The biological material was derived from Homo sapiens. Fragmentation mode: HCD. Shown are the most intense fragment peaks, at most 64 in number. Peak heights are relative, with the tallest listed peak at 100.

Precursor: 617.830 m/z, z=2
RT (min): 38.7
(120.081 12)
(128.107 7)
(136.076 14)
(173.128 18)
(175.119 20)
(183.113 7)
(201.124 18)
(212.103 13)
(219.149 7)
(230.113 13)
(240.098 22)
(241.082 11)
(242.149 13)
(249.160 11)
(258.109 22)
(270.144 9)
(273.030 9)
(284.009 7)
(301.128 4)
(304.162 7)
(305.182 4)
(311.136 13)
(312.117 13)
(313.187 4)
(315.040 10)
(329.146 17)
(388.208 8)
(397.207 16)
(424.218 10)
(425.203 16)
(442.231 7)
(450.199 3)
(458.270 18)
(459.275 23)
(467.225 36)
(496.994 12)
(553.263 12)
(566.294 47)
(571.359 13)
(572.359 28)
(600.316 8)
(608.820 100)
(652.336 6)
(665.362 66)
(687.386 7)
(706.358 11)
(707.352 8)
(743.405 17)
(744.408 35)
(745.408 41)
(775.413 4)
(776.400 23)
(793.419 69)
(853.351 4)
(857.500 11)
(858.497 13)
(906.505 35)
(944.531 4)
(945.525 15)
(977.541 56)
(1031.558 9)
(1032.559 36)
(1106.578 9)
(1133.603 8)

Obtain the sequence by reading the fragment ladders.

The neutral mass is 1233.645 Da for the 2+ precursor at m/z 617.830.

y series | from C-terminus | start H2O + H+ (19.018):
y1 175.119: +156.101 = R
y2 304.162: +129.043 = E
y3 467.225: +163.063 = Y
y4 566.294: +99.069 = V
y5 665.362: +99.068 = V
y6 793.419: +128.057 = Q
y7 906.505: +113.086 = L/I
y8 977.541: +71.036 = A
y9 1106.578: +129.037 = E
Between the last y ion and the whole peptide (MH+): 128.07 = Q

Beginning at a proton (1.007), read the b ions from the N-terminus:
b2 258.109: +257.102 = a gap that may be A + W, or C(+57.02) + P, or E + Q (this step gives no order)
b3 329.146: +71.037 = A
b4 442.231: +113.085 = L/I

The matching peptide is QEALQVVYER; 1233.635 Da is its calculated mass. The ladders do not distinguish L from I.

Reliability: 0.90
Ion assignments: {"175.119": "y1", "304.162": "y2", "467.225": "y3", "566.294": "y4", "665.362": "y5", "793.419": "y6", "906.505": "y7", "977.541": "y8", "1106.578": "y9", "258.109": "b2", "329.146": "b3", "442.231": "b4", "450.199": "y3-NH3", "775.413": "y6-H2O", "776.400": "y6-NH3", "388.208": "y6-H2O 2+", "240.098": "b2-H2O", "241.082": "b2-NH3", "311.136": "b3-H2O", "312.117": "b3-NH3", "424.218": "b4-H2O", "425.203": "b4-NH3", "553.263": "b5-NH3", "652.336": "b6-NH3", "230.113": "a2", "608.820": "prec-H2O 2+", "242.149": "internal LQ", "313.187": "internal ALQ", "136.076": "immonium Y"}